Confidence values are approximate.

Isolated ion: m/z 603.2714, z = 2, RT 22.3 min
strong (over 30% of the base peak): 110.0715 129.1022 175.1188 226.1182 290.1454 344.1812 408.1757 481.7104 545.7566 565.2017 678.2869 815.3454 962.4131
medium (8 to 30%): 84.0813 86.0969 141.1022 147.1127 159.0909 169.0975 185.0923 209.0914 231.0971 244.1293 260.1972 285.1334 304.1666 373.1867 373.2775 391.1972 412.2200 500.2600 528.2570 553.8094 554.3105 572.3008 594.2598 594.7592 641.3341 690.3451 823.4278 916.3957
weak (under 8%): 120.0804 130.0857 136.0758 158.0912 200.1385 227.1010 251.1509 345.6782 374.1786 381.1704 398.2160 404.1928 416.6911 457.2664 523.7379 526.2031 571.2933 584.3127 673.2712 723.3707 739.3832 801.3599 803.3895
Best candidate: DKFHLC[Carbamidomethyl]DDR
ID confidence: very high, 99%
Not ruled out: none found
Modifications: carbamidomethylation on C6
Formula: C50H76N16O17S
Theoretical neutral mass: 1204.5295 Da
Mass error: -1.0 ppm
Explained intensity: 68%
Protein: NADH dehydrogenase [ubiquinone] 1 alpha subcomplex subunit 10, mitochondrial (100115287, A0A7M6W8E2)
Position in protein: 393-401
Taxon: Nasonia vitripennis
Observed mass: 1204.528 Da
Order not shown by the fragments: C6-D7
Marked peaks: y2+ 290.1454, y6+ 815.3454, y5+ 678.2869, y1+ 175.1188, y6++ 408.1757, y7+ 962.4131, y7++ 481.7104, y4+ 565.2017, y8++ 545.7566, b2-H2O+ 226.1182, imm(H) 110.0715, b2+ 244.1293, b7+ 916.3957, int. FH 285.1334, b3-H2O+ 373.1867, b3+ 391.1972, b4+ 528.2570, imm(K-NH3) 84.0813, imm(L/I) 86.0969, precursor-NH3++ 594.7592, a4+ 500.2600, precursor-H2O++ 594.2598, b5+ 641.3341, int. HLC[Carbamidomethyl]D 526.2031, int. HL 251.1509, b2-NH3+ 227.1010, y1-NH3+ 158.0912, int. FHL 398.2160, imm(F) 120.0804

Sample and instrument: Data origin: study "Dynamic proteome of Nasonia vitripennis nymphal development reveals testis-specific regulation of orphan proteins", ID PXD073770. The sample under study is from Nasonia vitripennis. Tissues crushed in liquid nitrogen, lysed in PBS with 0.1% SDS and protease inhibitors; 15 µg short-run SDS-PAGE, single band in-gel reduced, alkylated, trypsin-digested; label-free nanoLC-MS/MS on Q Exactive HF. Proteins were digested with trypsin. MS used: Q Exactive HF.